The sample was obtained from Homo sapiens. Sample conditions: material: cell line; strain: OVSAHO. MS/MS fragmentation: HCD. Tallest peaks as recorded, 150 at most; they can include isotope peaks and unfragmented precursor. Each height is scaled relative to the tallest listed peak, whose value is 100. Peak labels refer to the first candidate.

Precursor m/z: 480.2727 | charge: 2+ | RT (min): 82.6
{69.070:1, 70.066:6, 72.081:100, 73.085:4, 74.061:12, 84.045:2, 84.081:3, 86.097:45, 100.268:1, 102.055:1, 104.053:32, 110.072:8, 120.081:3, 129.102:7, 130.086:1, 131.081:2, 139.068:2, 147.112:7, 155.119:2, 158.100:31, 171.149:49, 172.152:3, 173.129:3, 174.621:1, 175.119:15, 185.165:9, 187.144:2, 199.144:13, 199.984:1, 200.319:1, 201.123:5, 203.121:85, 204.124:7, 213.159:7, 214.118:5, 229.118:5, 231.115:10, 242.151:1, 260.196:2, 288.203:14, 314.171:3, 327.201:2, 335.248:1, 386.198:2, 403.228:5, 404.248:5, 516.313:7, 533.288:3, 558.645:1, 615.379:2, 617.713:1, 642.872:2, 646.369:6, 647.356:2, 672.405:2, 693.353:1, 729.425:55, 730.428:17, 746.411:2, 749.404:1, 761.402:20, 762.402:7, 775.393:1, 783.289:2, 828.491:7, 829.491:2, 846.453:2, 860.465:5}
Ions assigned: 175.119 y1 +R | 403.228 y3 +VE | 516.313 y4 +L | 615.379 y5 +V | 672.405 y6 +G | 729.425 y7 +G | 828.491 y8 +V | 231.115 b2 +MV | 386.198 y3-NH3 | 203.121 a2 | 185.165 internal VL-CO | 201.123 internal VE-CO | 213.159 internal VL | 214.118 internal VGG | 229.118 internal VE | 327.201 internal GGVL | 72.081 imm V | 84.045 imm E-H2O | 86.097 imm L/I | 102.055 imm E | 104.053 imm M | 73.085 imm V+i | 204.124 a2+i | 730.428 y7+i | 829.491 y8+i
Best candidate: MVGGVLVER (fairly high, 90%)
Molecular formula: C41H74N12O12S | Monoisotopic mass: 958.5270 Da | Precursor mass error: +4.0 ppm | Bonds covered: 7 of 8 | Residues whose order the peaks leave open: V7-E8
Likely interfering peptide: VVDLEGSLK/2 at m/z 480.27, with 147.112 y1 | 199.144 b2 | 260.196 y2 | 314.171 b3 | 404.248 y4 | 533.288 y5 | 761.402 y7 | 860.465 y8